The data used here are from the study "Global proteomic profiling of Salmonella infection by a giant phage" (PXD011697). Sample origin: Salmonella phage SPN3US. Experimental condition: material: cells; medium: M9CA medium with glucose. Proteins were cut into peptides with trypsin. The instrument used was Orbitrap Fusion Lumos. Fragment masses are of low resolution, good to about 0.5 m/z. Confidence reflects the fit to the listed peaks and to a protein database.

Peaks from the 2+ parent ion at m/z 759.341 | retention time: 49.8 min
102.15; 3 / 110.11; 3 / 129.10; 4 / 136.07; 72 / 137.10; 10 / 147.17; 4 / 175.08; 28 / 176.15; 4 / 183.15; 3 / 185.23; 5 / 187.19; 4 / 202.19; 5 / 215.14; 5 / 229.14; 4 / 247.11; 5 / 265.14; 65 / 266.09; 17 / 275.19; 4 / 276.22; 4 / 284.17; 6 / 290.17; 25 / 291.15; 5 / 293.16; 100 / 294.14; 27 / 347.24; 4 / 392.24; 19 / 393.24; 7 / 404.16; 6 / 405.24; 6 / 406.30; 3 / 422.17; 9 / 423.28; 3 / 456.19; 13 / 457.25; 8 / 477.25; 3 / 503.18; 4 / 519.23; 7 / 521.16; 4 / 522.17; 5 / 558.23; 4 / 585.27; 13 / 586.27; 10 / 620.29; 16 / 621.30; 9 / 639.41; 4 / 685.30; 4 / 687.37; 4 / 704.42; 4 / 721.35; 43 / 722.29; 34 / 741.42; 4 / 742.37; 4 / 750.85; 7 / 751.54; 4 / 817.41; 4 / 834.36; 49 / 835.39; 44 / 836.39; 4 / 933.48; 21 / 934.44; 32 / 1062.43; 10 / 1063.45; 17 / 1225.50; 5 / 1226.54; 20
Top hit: YEYEVITTNDDR
Reliability: 99%
Modifications: none; Molecular formula: C65H96N16O26; Bonds covered: 10 of 11; Order not fixed by the main ion series: Y1-E2
Annotation: 175.08 (y1); 265.14 (a2); 275.19 (b2-18); 290.17 (y2); 293.16 (b2); 405.24 (y3); 456.19 (b3); 519.23 (y4); 585.27 (b4); 620.29 (y5); 721.35 (y6); 817.41 (y7-17); 834.36 (y7); 933.48 (y8); 1062.43 (y9); 1225.50 (y10)